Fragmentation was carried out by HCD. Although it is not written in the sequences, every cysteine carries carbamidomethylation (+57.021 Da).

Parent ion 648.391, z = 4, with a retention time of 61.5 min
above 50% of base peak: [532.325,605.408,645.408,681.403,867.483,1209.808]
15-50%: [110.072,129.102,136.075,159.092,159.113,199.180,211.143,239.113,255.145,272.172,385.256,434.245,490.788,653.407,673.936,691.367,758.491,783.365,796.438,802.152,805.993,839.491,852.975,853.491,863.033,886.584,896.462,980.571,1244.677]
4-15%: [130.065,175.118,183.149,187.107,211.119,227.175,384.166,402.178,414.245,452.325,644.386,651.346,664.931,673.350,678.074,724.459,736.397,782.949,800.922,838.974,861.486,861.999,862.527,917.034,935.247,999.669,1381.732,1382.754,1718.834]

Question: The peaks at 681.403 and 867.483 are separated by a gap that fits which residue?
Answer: Delta = 186.080; match: tryptophan (W) (residue mass 186.079).

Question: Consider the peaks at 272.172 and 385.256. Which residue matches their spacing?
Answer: A residue mass of 113.084, that of leucine or isoleucine (L/I), matches the observed gap of 113.084.

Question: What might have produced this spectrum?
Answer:
* SVARPGLWLYTHPLIKLLFLPR, 0.99

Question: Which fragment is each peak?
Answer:
| m/z | ion |
|---|---|
| 175.12 | y1 +R |
| 272.17 | y2 +P |
| 385.26 | y3 +L |
| 532.33 | y4 +F |
| 645.41 | y5 +L |
| 758.49 | y6 +L |
| 886.58 | y7 +K |
| 999.67 | y8 +I |
| 1209.81 | y10 +PL |
| 605.41 | y10++ |
| 673.94 | y11++ +H |
| 724.46 | y12++ +T |
| 805.99 | y13++ +Y |
| 862.53 | y14++ +L |
| 802.15 | y20+++ |
| 187.11 | b2 +SV |
| 414.25 | b4 +AR |
| 681.40 | b7 +PGL |
| 867.48 | b8 +W |
| 434.25 | b8++ |
| 980.57 | b9 +L |
| 490.79 | b9++ |
| 1244.68 | b11 +YT |
| 1381.73 | b12 +H |
| 691.37 | b12++ |
| 796.44 | b14++ +PL |
| 852.98 | b15++ +I |
| 917.03 | b16++ +K |
| 255.15 | y2-NH3 |
| 159.11 | a2 |
| 653.41 | a7 |
| 839.49 | a8 |
| 183.15 | internal PL-CO |
| 199.18 | internal LI-CO |
| 211.12 | internal TH-CO |
| 211.14 | internal PL |
| 227.18 | internal LI |
| 239.11 | internal TH |
| 384.17 | internal YTH-H2O |
| 402.18 | internal YTH |
| 452.33 | internal PLIK |
| 110.07 | imm. H |
| 136.08 | imm. Y |
| 159.09 | imm. W |